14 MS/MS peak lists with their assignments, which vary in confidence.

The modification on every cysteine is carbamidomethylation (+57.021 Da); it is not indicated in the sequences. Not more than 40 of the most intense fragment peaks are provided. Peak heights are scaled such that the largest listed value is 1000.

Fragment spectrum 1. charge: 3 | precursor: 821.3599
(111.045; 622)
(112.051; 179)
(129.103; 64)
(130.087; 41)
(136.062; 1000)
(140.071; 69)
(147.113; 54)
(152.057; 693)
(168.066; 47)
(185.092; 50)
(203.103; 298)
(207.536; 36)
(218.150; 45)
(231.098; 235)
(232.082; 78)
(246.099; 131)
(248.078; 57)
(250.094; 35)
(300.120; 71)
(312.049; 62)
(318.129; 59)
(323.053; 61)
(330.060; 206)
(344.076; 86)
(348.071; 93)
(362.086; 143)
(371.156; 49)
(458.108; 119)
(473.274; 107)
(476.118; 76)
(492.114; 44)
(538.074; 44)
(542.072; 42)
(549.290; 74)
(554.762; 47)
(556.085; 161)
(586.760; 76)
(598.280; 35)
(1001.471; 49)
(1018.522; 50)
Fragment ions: 147.113 (y1), 218.150 (y2), 473.274 (y5), 598.280 (y12^2), 231.098 (b2), 318.129 (b3), 129.103 (y1-18), 130.087 (y1-17), 549.290 (y12-98^2), 300.120 (b3-18), 371.156 (b4-18), 1001.471 (b11-98), 203.103 (a2)
Potential peptides:
* TESAAASGRTS[+79.9663]PAPSSGRAS[+79.9663]PSAAK | long shot
* TESAAAS[+79.9663]GRTSPAPSSGRAS[+79.9663]PSAAK | long shot
* TESAAASGRTS[+79.9663]PAPS[+79.9663]SGRASPSAAK | long shot
* TESAAASGRTS[+79.9663]PAPSS[+79.9663]GRASPSAAK | long shot
These differ only in where the modification sits.

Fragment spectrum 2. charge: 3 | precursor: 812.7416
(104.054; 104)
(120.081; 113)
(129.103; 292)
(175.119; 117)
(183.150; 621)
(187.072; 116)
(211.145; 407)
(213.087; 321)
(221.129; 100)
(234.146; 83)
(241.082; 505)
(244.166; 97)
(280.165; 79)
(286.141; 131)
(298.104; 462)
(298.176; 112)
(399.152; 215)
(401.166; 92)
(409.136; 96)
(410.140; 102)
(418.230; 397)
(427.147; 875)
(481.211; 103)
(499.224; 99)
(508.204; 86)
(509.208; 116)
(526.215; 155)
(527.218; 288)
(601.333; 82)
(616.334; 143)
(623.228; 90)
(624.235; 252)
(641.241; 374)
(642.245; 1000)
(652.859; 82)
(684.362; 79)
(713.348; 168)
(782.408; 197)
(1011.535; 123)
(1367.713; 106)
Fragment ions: 234.146 (y2), 418.230 (y4), 616.334 (y6), 211.145 (b2), 129.103 (y1-18), 782.408 (y8-98), 1367.713 (y14-98), 684.362 (y14-98^2), 183.150 (a2), 280.165 (int. PIS-18), 286.141 (int. PST), 298.176 (int. PIS), 104.054 (Imm-M)
Potential peptides:
* IPISATLGSMPSTTKAPS[+79.9663]PTPSSK | very likely

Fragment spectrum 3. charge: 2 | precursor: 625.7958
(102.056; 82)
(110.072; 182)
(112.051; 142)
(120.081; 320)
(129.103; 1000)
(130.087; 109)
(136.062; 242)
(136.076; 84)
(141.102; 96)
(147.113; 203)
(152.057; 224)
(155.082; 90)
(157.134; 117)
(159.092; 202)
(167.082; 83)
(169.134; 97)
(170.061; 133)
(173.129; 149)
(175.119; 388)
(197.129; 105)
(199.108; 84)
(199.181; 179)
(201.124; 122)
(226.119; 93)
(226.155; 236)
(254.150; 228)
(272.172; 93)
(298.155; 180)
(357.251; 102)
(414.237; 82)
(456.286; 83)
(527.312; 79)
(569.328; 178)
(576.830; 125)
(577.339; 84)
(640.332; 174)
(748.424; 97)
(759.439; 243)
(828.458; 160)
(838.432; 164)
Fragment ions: 147.113 (y1), 129.103 (y1-18), 130.087 (y1-17), 414.237 (y4-98), 640.332 (y6-98), 838.432 (y8-98), 298.155 (b2-17), 102.056 (Imm-E), 159.092 (Imm-W)
Potential peptides:
* KWPTPES[+79.9663]PTK | likely
* KWPTPESPT[+79.9663]K | long shot
These differ only in where the modification sits.

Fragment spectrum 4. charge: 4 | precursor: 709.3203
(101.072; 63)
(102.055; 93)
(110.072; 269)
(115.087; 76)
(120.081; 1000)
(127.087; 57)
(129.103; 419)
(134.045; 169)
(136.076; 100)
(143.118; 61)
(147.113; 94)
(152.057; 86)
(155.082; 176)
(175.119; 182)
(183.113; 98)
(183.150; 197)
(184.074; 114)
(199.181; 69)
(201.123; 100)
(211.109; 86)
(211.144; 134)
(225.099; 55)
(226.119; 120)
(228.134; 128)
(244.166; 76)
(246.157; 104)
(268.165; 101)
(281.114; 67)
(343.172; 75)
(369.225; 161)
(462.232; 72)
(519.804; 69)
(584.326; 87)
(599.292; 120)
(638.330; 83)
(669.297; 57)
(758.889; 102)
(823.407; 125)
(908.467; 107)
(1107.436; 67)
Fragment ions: 175.119 (y1), 246.157 (y2), 462.232 (y4), 599.292 (y5), 1107.436 (y9), 228.134 (b2), 211.109 (b2-17), 268.165 (int. PGL), 102.055 (Imm-E), 110.072 (Imm-H), 136.076 (Imm-Y)
Potential peptides:
* LNS[+79.9663]PGLHSPSSLDITKDDYDHSEAR | long shot
* LNSPGLHS[+79.9663]PSSLDITKDDYDHSEAR | long shot
* LNSPGLHSPS[+79.9663]SLDITKDDYDHSEAR | long shot
* LNSPGLHSPSS[+79.9663]LDITKDDYDHSEAR | long shot
These differ only in where the modification sits.

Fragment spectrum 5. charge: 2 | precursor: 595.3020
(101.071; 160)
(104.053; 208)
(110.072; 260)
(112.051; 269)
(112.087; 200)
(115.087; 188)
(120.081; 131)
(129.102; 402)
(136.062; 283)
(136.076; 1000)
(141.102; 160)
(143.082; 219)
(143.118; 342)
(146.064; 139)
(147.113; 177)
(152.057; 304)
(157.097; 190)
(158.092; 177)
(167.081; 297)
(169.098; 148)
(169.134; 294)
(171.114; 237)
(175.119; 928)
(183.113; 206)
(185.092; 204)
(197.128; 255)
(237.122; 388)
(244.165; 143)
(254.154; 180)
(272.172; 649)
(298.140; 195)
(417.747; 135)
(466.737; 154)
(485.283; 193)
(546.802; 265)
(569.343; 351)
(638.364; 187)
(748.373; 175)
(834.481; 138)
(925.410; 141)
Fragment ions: 175.119 (y1), 569.343 (y5), 466.737 (y8^2), 171.114 (b2), 158.092 (y1-17), 638.364 (y6-98), 834.481 (y8-98), 417.747 (y8-98^2), 143.118 (a2), 112.087 (Imm-R-17)
Potential peptides:
* AVSPVS[+79.9663]PSPLR | near certain

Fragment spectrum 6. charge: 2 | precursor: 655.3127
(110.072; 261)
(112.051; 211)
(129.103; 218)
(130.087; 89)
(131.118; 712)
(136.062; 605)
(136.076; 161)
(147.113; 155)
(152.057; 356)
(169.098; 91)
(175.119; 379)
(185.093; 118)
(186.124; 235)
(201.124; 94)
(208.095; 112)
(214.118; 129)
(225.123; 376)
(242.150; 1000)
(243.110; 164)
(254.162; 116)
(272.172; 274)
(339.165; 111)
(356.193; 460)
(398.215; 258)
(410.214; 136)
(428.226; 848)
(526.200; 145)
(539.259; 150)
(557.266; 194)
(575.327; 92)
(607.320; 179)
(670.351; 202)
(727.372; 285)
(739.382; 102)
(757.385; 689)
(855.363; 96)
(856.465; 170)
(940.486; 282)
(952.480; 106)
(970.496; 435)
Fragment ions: 175.119 (y1), 526.200 (y4), 855.363 (y7), 242.150 (b2), 356.193 (b3), 428.226 (y4-98), 557.266 (y5-98), 670.351 (y6-98), 757.385 (y7-98), 970.496 (y9-98), 225.123 (b2-17), 339.165 (b3-17), 185.093 (int. PS), 186.124 (int. NV-28), 201.124 (int. SL), 214.118 (int. NV), 243.110 (int. QN)
Potential peptides:
* LQNVSLEPSS[+79.9663]R | toss-up
* LQNVSLEPS[+79.9663]SR | toss-up
These differ only in where the modification sits.

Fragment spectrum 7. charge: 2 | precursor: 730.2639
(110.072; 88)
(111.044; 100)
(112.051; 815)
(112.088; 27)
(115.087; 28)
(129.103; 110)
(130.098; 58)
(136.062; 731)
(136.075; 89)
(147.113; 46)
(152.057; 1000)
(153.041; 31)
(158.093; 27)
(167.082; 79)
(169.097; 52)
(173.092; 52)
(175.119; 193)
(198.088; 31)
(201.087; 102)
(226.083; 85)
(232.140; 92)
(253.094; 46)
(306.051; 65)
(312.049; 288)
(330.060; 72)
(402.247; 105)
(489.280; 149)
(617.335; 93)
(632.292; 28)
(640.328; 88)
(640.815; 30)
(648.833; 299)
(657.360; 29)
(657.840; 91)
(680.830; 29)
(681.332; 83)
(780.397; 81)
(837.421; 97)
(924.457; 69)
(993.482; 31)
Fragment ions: 175.119 (y1), 232.140 (y2), 402.247 (y4), 489.280 (y5), 617.335 (y6), 780.397 (y7), 837.421 (y8), 924.457 (y9), 158.093 (y1-17), 993.482 (y10-98), 112.088 (Imm-R-17), 136.075 (Imm-Y)
Potential peptides:
* S[+79.9663]NSS[+79.9663]SGYQSGLGR | toss-up
* SNS[+79.9663]S[+79.9663]SGYQSGLGR | long shot
* S[+79.9663]NS[+79.9663]SSGYQSGLGR | long shot
These differ only in where the modification sits.

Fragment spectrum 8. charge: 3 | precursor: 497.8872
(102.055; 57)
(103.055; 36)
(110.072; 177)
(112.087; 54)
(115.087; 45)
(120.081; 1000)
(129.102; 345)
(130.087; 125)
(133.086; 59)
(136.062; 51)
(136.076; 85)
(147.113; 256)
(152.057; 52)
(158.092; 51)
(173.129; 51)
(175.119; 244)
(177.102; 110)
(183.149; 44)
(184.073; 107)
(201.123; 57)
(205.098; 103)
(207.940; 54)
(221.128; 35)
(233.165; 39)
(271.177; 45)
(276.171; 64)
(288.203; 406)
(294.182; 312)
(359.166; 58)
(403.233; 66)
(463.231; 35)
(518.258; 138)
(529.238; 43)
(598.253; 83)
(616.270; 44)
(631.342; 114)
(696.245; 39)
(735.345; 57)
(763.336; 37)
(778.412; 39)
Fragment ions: 175.119 (y1), 288.203 (y2), 403.233 (y3), 518.258 (y4), 631.342 (y5), 778.412 (y6), 359.166 (b3), 158.092 (y1-17), 271.177 (y2-17), 529.238 (b5-98), 616.270 (b6-98), 763.336 (b7-98), 112.087 (Imm-R-17), 120.081 (Imm-F)
Potential peptides:
* RSDS[+79.9663]TSFLDDLR | toss-up
* RSDSTS[+79.9663]FLDDLR | long shot
* RSDST[+79.9663]SFLDDLR | long shot
These differ only in where the modification sits.

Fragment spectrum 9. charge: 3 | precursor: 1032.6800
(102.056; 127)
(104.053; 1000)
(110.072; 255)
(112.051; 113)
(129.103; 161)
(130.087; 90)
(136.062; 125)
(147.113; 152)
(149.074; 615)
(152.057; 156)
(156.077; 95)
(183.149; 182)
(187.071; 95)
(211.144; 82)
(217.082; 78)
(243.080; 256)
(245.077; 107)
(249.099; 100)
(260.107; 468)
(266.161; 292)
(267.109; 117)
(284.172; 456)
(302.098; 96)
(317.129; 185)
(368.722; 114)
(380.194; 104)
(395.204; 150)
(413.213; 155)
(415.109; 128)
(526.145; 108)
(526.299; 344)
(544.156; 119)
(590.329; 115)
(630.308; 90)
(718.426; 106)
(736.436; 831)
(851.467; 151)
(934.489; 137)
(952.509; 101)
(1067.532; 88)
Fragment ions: 147.113 (y1), 284.172 (y2), 413.213 (y3), 526.299 (y4), 736.436 (y6), 368.722 (y6^2), 851.467 (y7), 952.509 (y8), 1067.532 (y9), 260.107 (b2), 317.129 (b3), 129.103 (y1-18), 130.087 (y1-17), 266.161 (y2-18), 395.204 (y3-18), 718.426 (y6-18), 243.080 (b2-17), 183.149 (int. PI-28), 187.071 (int. GE), 211.144 (int. PI), 217.082 (int. DT), 245.077 (int. ED), 249.099 (int. EH-18), 267.109 (int. EH), 302.098 (int. GED), 380.194 (int. LEH), 590.329 (int. PILEH), 102.056 (Imm-E), 104.053 (Imm-M), 110.072 (Imm-H)
Potential peptides:
* MQGEDGEDS[+79.9663]DDEDS[+79.9663]DDEDTDPILEHK | very likely

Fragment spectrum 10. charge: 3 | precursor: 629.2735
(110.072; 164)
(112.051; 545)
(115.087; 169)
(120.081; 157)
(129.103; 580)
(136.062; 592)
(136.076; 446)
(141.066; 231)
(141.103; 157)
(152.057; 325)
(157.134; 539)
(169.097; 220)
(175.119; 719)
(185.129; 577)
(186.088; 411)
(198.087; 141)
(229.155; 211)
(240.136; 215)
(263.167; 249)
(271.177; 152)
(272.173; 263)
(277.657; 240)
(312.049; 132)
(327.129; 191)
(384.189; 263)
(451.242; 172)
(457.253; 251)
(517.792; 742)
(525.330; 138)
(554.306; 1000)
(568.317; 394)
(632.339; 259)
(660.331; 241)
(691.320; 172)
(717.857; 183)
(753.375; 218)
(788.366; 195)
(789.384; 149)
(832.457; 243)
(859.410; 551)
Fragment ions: 175.119 (y1), 272.173 (y2), 525.330 (y4), 263.167 (y4^2), 185.129 (b2), 517.792 (y9-98^2), 568.317 (y10-98^2), 157.134 (a2)
Potential peptides:
* LAADS[+79.9663]DTPTELS[+79.9663]PRPR | likely
* LAADS[+79.9663]DTPT[+79.9663]ELSPRPR | long shot
These differ only in where the modification sits.

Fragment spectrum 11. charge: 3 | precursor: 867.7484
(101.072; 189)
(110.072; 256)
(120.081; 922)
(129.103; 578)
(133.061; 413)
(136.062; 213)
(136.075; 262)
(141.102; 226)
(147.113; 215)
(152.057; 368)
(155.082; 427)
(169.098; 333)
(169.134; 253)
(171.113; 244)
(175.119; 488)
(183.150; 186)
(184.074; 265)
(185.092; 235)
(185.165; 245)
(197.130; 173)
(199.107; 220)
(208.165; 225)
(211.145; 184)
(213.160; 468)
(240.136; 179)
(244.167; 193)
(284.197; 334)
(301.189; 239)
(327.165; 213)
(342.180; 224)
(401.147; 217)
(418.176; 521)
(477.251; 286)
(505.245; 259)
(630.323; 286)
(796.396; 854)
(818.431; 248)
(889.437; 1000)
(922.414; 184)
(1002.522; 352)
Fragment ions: 175.119 (y1), 505.245 (y4), 889.437 (y8), 1002.522 (y9), 110.072 (Imm-H)
Potential peptides:
* GSHATSGAAPS[+79.9663]PAISNILPVTSESNR | long shot
* GS[+79.9663]HATSGAAPSPAISNILPVTSESNR | long shot
* GSHATSGAAPSPAIS[+79.9663]NILPVTSESNR | long shot
* GSHAT[+79.9663]SGAAPSPAISNILPVTSESNR | long shot
These differ only in where the modification sits.

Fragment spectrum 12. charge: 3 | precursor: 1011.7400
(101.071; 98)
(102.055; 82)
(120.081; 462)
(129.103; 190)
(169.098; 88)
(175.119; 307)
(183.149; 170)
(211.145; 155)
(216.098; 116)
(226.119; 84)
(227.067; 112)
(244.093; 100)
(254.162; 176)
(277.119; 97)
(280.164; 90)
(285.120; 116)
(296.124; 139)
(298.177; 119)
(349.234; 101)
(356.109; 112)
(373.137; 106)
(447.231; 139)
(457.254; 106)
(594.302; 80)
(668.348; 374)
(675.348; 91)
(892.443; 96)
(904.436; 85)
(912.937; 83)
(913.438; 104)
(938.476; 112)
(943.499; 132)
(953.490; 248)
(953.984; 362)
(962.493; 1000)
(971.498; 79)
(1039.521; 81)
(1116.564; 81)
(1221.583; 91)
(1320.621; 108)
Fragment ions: 175.119 (y1), 457.254 (y4), 668.348 (y6), 943.499 (y8), 244.093 (b2), 373.137 (b3), 227.067 (b2-17), 356.109 (b3-17), 101.071 (a1), 216.098 (a2), 102.055 (Imm-E), 120.081 (Imm-F)
Potential peptides:
* QDEFEES[+79.9663]DDEDMAQANGVFKPNGPQR | toss-up

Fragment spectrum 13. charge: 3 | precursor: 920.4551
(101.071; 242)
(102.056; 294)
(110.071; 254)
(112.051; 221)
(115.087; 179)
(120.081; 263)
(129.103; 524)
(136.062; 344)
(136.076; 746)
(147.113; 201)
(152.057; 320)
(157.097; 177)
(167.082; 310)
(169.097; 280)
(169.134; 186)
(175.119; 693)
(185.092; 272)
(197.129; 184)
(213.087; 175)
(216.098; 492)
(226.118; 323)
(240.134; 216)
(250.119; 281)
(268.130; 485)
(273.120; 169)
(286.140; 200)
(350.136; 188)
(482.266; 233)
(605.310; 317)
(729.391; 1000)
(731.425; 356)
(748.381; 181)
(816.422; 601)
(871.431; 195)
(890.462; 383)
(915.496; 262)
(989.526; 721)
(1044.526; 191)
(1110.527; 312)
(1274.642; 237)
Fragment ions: 175.119 (y1), 748.381 (b8), 890.462 (b10), 989.526 (b11), 1274.642 (b14), 729.391 (y7-98), 816.422 (y8-98), 915.496 (y9-98), 1044.526 (y10-98), 157.097 (b3-18^2), 268.130 (int. PST-18), 286.140 (int. PST), 102.056 (Imm-E)
Potential peptides:
* KTTSSTAAAAVPSTITEEVSPS[+79.9663]TSVTR | toss-up
* KTTSSTAAAAVPSTITEEVSPSTS[+79.9663]VTR | long shot
* KTTSSTAAAAVPSTITEEVSPST[+79.9663]SVTR | long shot
* KTTSSTAAAAVPSTITEEVS[+79.9663]PSTSVTR | long shot
These differ only in where the modification sits.

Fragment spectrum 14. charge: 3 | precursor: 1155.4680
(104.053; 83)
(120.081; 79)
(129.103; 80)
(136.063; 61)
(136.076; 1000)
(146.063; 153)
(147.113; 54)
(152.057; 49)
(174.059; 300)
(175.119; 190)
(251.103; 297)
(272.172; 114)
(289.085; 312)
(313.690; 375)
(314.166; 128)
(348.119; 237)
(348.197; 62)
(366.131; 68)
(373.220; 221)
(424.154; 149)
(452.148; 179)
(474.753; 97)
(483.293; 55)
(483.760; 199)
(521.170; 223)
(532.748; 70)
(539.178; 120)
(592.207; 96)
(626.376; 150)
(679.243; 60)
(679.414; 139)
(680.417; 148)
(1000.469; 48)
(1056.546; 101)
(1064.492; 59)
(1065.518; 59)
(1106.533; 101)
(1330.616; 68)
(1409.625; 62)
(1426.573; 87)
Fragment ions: 175.119 (y1), 373.220 (y3), 626.376 (y5), 313.690 (y5^2), 1064.492 (y9), 532.748 (y9^2), 174.059 (b1), 289.085 (b2), 452.148 (b3), 539.178 (b4), 348.197 (y6-98^2), 483.760 (y9-98^2), 521.170 (b4-18), 592.207 (b5-18), 679.243 (b6-18), 146.063 (a1), 424.154 (a3), 251.103 (int. YS), 348.119 (int. DYS-18), 366.131 (int. DYS), 104.053 (Imm-M), 136.076 (Imm-Y)
Potential peptides:
* [+42.0106]-MDYSASINDTEHAAGSSPWGNS[+79.9663]PSSS[+79.9663]PRPTR | toss-up
* [+42.0106]-MDYSASINDTEHAAGSS[+79.9663]PWGNSPSSS[+79.9663]PRPTR | long shot
* [+42.0106]-MDYSAS[+79.9663]INDTEHAAGSSPWGNSPSSS[+79.9663]PRPTR | long shot
These differ only in where the modification sits.

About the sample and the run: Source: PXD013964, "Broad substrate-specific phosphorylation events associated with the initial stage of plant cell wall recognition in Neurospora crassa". organism=Neurospora crassa. The peptides result from digestion with trypsin. The mass spectrometer used for acquisition was Q Exactive.